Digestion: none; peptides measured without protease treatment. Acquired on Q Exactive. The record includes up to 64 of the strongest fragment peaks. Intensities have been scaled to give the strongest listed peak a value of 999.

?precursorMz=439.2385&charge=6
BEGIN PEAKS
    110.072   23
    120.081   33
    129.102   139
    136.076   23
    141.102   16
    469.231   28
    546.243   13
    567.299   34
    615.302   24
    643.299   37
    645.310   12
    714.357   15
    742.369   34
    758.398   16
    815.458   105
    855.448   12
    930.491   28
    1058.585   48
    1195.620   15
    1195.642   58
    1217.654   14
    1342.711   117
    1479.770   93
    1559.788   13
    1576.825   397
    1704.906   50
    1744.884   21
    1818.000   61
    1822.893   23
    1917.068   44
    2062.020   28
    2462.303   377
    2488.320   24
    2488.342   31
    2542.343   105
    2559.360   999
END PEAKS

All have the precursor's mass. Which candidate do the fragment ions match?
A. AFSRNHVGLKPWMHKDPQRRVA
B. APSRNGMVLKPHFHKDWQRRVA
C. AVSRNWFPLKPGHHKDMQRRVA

Answer B: APSRNGMVLKPHFHKDWQRRVA. Matched b and y ions stand at 1 for A, 12 for B and 3 for C.

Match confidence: 99%
Interpreted peaks:
815.458  y6+
930.491  y7+
1058.585  y8+
1195.642  y9+
1342.711  y10+
1479.770  y11+
1576.825  y12+
1704.906  y13+
1818.000  y14+
1917.068  y15+
2462.303  y20+
2559.360  y21+
1559.788  y12-NH3+
2542.343  y21-NH3+
141.102  a2+
643.299  int(PSRNGM)
110.072  immonium H
120.081  immonium F